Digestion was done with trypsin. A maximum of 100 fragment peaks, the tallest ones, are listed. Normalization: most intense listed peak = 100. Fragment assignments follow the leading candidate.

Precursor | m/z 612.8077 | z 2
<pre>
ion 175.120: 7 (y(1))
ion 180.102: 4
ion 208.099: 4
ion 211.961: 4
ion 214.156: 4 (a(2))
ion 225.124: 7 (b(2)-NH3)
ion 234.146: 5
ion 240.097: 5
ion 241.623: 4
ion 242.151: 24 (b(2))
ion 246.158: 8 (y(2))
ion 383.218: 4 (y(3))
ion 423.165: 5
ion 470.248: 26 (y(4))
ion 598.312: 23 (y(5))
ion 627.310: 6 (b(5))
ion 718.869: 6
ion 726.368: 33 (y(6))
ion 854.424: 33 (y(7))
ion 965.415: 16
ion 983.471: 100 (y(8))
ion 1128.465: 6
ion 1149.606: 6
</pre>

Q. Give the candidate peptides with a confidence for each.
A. LQEQQQSHAR - very strong, 99%

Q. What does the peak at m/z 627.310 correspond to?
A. The annotation at m/z 627.310 is b(5), which stands for the first 5 residues (LQEQQ), charge 1+.